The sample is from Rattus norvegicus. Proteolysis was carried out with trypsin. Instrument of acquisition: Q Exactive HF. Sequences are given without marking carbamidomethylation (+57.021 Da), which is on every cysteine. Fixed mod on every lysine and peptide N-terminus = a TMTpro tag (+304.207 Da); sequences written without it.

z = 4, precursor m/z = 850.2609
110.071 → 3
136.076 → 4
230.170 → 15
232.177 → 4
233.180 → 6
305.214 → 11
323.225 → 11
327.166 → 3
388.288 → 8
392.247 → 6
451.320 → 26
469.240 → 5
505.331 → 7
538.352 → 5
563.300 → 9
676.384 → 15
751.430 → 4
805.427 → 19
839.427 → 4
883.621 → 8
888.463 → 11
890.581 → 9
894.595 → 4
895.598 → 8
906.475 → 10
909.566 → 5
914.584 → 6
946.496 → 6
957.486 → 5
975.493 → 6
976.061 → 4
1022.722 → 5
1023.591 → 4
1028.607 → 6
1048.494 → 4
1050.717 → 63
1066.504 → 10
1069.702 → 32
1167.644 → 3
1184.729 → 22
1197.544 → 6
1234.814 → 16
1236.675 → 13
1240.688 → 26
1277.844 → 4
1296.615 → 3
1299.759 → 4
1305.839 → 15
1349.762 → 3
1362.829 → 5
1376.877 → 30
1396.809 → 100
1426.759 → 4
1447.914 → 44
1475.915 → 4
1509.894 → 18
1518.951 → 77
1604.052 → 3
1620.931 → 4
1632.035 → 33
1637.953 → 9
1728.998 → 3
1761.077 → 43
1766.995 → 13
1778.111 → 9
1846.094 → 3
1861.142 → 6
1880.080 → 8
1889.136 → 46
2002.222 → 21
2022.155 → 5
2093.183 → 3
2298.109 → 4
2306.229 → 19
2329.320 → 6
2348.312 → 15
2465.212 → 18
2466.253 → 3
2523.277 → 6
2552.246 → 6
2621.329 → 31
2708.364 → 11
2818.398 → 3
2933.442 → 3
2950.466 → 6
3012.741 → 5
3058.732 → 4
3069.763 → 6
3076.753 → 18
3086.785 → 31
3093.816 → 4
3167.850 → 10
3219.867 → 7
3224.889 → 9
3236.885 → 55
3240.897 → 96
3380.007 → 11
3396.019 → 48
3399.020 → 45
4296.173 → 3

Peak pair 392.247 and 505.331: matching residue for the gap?
It works out to 113.084, which fits leucine or isoleucine (L/I) (residue mass 113.084).

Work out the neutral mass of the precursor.
The expression (m/z − 1.00728) × 4 evaluates to 3397.014 Da.

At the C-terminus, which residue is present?
The residue is lysine (K).

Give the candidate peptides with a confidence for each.
SLLKPSAAAAIEQLPDDWKK
Probability correct: 0.99
Not ruled out: none

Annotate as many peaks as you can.
305.214 [tag ion]; 327.166 [internal-PSAA]; 392.247 [b(1)]; 451.320 [y(1)]; 469.240 [internal-PSAAAA]; 505.331 [b(2)]; 883.621 [y(2)]; 946.496 [internal-PDDWK]; 976.061 [y(11) 2+]; 1022.722 [a(4)]; 1050.717 [b(4)]; 1069.702 [y(3)]; 1184.729 [y(4)]; 1277.844 [a(7)]; 1299.759 [y(5)]; 1305.839 [b(7)]; 1376.877 [b(8)]; 1396.809 [y(6)]; 1447.914 [b(9)]; 1509.894 [y(7)]; 1518.951 [b(10)]; 1620.931 [y(8)-NH3]; 1632.035 [b(11)]; 1637.953 [y(8)]; 1761.077 [b(12)]; 1766.995 [y(9)]; 1861.142 [a(13)]; 1880.080 [y(10)]; 1889.136 [b(13)]; 2002.222 [b(14)]; 2022.155 [y(12)]; 2093.183 [y(13)]; 2329.320 [b(17)]; 2348.312 [y(16)]

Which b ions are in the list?
b1, b2, b4, b7, b8, b9, b10, b11, b12, b13, b14 and b17.

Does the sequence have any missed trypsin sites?
Uncut after K19; total 1.